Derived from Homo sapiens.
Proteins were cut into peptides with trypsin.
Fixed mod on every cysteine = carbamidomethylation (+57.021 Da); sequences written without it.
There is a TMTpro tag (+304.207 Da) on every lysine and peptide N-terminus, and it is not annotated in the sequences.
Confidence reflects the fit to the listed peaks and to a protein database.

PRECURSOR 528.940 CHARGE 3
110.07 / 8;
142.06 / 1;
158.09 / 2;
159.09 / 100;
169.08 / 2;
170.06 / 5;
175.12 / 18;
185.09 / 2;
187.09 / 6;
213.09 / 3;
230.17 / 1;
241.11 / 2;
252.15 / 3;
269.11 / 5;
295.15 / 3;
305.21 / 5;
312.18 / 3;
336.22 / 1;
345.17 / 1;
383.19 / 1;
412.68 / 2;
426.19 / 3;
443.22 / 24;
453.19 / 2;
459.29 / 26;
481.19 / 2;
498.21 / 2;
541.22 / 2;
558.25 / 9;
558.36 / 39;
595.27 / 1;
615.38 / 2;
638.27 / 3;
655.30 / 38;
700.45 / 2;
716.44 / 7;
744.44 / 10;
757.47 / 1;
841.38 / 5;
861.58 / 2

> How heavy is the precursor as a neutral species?
Multiplying (m/z − 1.00728) by 3 gives a neutral mass of 1583.798 Da.

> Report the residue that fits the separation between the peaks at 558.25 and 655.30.
The interval measures 97.05 and matches proline (P), residue mass 97.05.

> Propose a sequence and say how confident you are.
PGVWWPDMHR
Assignment confidence: secure

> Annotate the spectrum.
175.12 (y1); 312.18 (y2); 443.22 (y3); 558.25 (y4); 655.30 (y5); 841.38 (y6); 459.29 (b2); 558.36 (b3); 744.44 (b4); 158.09 (y1-NH3); 295.15 (y2-NH3); 426.19 (y3-NH3); 541.22 (y4-NH3); 638.27 (y5-NH3); 412.68 (y6-NH3^2); 716.44 (a4); 185.09 (int PD-CO); 213.09 (int PD); 241.11 (int MH-CO); 269.11 (int MH); 481.19 (int PDMH); 110.07 (imm H); 159.09 (imm W); 305.21 (whole tag)

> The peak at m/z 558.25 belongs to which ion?
The peak at m/z 558.25 is y4: the last 4 residues (DMHR), charge 1+.

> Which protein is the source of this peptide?
Xaa-Pro dipeptidase (PEPD, P12955), residues 322 to 331.